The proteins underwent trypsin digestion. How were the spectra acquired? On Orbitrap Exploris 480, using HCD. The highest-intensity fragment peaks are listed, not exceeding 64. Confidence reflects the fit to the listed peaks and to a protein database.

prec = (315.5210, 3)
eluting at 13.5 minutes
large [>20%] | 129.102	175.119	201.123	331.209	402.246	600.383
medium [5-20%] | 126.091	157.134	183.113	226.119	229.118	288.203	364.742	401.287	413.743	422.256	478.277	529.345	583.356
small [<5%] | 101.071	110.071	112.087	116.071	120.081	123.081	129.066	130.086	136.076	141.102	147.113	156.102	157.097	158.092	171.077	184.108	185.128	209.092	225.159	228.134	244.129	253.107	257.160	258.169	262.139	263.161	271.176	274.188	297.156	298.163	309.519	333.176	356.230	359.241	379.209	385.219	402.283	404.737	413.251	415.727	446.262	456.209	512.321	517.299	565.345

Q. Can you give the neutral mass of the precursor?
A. From (m/z − 1.00728) × 3 we get 943.541 Da.

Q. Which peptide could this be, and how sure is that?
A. TDKAQLLR
P(correct): 99%

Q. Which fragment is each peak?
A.
- 101.07: imm Q
- 112.09: imm R-NH3
- 158.09: y1-NH3+
- 175.12: y1+
- 271.18: y2-NH3+
- 288.20: y2+
- 309.52: parent-H2O+++
- 356.23: y6-NH3++
- 364.74: y6++
- 401.29: y3+
- 413.25: y7-H2O++
- 413.74: y7-NH3++
- 422.26: y7++
- 512.32: y4-NH3+
- 529.35: y4+
- 583.36: y5-NH3+
- 600.38: y5+

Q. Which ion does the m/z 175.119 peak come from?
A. The peak at m/z 175.119 is y1+: the last residue (R), charge 1+.

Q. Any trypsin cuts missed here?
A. 1, C-terminal to K3.